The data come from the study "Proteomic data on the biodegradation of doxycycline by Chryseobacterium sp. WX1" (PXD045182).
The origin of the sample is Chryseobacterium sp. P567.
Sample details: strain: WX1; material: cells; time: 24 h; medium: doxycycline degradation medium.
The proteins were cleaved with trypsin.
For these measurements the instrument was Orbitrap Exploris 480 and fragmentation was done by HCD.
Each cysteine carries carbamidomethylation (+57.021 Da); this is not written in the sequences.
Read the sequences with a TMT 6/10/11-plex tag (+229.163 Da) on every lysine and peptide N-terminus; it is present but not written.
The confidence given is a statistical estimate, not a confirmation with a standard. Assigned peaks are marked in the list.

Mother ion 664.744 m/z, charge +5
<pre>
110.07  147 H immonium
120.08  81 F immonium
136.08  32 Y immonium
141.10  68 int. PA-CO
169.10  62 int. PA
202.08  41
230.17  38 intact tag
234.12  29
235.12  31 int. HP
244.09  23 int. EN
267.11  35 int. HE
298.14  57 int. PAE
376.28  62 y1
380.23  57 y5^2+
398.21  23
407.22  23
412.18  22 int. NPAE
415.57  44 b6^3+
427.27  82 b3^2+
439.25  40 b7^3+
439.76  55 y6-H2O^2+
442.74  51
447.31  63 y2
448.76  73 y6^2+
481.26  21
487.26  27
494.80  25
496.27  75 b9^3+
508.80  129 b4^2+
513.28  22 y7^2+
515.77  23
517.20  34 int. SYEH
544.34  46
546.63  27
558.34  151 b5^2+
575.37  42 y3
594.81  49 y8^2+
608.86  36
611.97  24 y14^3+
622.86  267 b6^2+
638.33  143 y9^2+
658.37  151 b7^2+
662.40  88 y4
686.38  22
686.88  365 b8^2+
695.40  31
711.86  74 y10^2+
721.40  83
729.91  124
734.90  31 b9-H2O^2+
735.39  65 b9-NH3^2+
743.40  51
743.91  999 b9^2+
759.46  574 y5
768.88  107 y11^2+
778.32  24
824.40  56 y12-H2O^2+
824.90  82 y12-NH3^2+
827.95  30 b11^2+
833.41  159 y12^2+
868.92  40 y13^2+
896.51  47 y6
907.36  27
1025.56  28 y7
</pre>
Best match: KHEYVEAGNPAENFSYEHPSQAK [0.99]
Mods: only the fixed ones
Elemental formula: C140[13C]12H226N35[15N]3O45
Monoisotopic mass: 3318.6878 Da
Explained intensity: 87%
Bonds covered: 20 of 22
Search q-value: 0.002
Source protein: DUF349 domain-containing protein (EU348_14245, A0A411DPI9)
Protein positions: 93-115
Neutral mass: 3318.684 Da
Order not fixed by the main ion series: K1-E3